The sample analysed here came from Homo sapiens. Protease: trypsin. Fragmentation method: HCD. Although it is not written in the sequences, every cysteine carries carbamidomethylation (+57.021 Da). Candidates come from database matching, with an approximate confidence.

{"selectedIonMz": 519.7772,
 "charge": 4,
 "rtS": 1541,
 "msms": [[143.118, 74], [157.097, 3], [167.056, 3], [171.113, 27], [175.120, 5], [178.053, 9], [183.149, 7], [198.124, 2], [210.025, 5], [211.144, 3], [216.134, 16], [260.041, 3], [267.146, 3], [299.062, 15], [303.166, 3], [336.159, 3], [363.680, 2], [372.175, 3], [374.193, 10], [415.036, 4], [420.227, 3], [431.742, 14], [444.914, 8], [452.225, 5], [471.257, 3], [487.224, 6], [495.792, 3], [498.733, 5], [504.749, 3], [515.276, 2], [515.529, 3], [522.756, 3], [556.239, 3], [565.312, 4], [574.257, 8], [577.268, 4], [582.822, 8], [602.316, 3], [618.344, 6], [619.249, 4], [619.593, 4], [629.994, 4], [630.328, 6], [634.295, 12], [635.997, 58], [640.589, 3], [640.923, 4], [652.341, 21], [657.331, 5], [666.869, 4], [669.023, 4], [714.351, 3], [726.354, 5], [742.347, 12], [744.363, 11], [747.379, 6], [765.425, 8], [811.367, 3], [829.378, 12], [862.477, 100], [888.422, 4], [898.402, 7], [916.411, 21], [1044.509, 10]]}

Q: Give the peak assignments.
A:
* 143.118 = a2
* 171.113 = b2
* 175.120 = y1
* 183.149 = internal PI-CO
* 198.124 = internal SK-H2O
* 211.144 = internal PI
* 216.134 = internal SK
* 303.166 = internal SSK
* 363.680 = b8-H2O++
* 431.742 = y7++
* 444.914 = y12+++
* 452.225 = y3
* 471.257 = internal PASSK
* 495.792 = y8++
* 515.276 = precursor-H2O++++
* 515.529 = precursor-H2O++++ iso1
* 565.312 = y4
* 582.822 = y10++
* 602.316 = y17+++
* 618.344 = y11++
* 635.997 = y18+++
* 652.341 = y5
* 657.331 = b7
* 666.869 = y12++
* 669.023 = y19+++
* 726.354 = b8-H2O
* 744.363 = b8
* 765.425 = y6
* 862.477 = y7

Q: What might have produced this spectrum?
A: AVTGRGDSPASSKPISINYR
P(correct): 0.99

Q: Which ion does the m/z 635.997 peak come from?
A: m/z 635.997 is due to y18+++, that is, the last 18 residues (TGRGDSPASSKPISINYR), charge 3+.

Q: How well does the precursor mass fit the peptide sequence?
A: The error is +1.8 ppm relative to the theoretical m/z of 519.7763.

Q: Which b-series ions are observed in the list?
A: b2, b7 and b8.

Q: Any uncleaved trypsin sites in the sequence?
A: Missed sites: 1, after R5.